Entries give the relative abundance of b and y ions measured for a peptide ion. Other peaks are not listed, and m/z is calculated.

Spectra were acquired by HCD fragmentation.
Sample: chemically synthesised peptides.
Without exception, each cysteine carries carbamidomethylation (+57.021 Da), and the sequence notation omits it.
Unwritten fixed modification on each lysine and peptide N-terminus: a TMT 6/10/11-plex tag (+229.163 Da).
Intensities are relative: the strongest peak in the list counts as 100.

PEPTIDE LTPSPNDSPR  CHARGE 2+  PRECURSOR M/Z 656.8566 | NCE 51
<pre>
175.119 [100] y1
272.172 [45] y2
343.254 [89] b1
359.204 [91] y3
444.302 [65] b2
474.231 [4] y4
541.355 [1] b3
588.274 [4] y5
628.387 [33] b4
685.326 [9] y6
772.358 [4] y7
869.411 [9] y8
954.509 [2] b7
</pre>

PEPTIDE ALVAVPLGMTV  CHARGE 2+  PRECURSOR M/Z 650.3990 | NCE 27
<pre>
219.134 [25] y2
513.360 [4] b3
584.397 [19] b4
617.333 [24] y6
683.465 [100] b5
893.602 [15] b7
950.624 [20] b8
1081.664 [9] b9
</pre>

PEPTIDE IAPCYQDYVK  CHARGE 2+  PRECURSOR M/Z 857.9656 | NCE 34
<pre>
343.254 [79] b1
376.276 [70] y1
414.291 [100] b2
475.344 [16] y2
511.344 [2] b3
638.407 [55] y3
651.323 [10] y8^2+
671.375 [6] b4
686.842 [10] y9^2+
753.434 [17] y4
834.438 [6] b5
881.493 [12] y5
962.497 [5] b6
1044.556 [10] y6
1077.524 [24] b7
1204.587 [6] y7
1240.587 [6] b8
1301.640 [40] y8
1372.677 [17] y9
</pre>

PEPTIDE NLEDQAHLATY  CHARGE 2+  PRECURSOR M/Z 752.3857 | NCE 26
<pre>
283.129 [4] y2
344.213 [1] b1
457.297 [2] b2
467.250 [1] y4
519.264 [100] b7^2+
575.806 [58] b8^2+
586.340 [3] b3
604.309 [6] y5
611.325 [70] b9^2+
661.849 [27] b10^2+
675.346 [1] y6
701.367 [15] b4
803.405 [2] y7
829.425 [12] b5
900.462 [49] b6
1037.521 [9] b7
1150.605 [1] b8
</pre>

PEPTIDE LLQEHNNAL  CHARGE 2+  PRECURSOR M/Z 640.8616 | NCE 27
<pre>
343.254 [2] b1
425.753 [10] b5^2+
431.225 [3] y4
456.338 [2] b2
482.774 [30] b6^2+
539.796 [62] b7^2+
568.284 [4] y5
575.314 [100] b8^2+
584.397 [3] b3
697.326 [1] y6
713.440 [8] b4
850.498 [8] b5
964.541 [2] b6
</pre>

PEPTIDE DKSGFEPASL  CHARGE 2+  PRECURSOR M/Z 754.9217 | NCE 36
<pre>
132.102 [2] y1
219.134 [13] y2
290.171 [3] y3
345.197 [11] b1
387.224 [21] y4
497.292 [25] b5^2+
561.813 [100] b6^2+
610.340 [62] b7^2+
645.858 [47] b8^2+
689.374 [19] b9^2+
702.455 [3] b2
789.487 [2] b3
846.509 [4] b4
993.577 [9] b5
1122.620 [25] b6
1164.646 [2] y9
1290.709 [1] b8
</pre>

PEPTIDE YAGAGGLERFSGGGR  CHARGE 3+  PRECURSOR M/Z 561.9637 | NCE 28
<pre>
175.119 [38] y1
232.140 [4] y2
289.162 [4] y3
290.646 [2] y6^2+
346.183 [26] y4
368.696 [50] y7^2+
393.234 [28] b1
433.215 [53] y5
464.271 [17] b2
489.759 [2] y9^2+
518.270 [5] y10^2+
521.292 [35] b3
546.781 [9] y11^2+
552.804 [35] b9^2+
580.284 [75] y6
582.299 [9] y12^2+
592.329 [28] b4
610.810 [29] y13^2+
626.338 [7] b10^2+
646.329 [78] y14^2+
649.351 [24] b5
669.854 [11] b11^2+
698.365 [15] b12^2+
706.372 [100] b6
726.875 [27] b13^2+
736.385 [6] y7
755.386 [67] b14^2+
819.456 [33] b7
948.499 [28] b8
</pre>

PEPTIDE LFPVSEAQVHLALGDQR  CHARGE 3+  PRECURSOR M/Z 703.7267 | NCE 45
<pre>
175.119 [21] y1
303.178 [100] y2
343.254 [50] b1
418.204 [1] y3
475.226 [3] y4
490.323 [70] b2
587.375 [4] b3
588.310 [3] y5
659.347 [9] y6
686.444 [13] b4
772.431 [7] y7
773.476 [9] b5
902.518 [9] b6
909.490 [4] y8
973.556 [5] b7
1008.559 [1] y9
1101.614 [4] b8
</pre>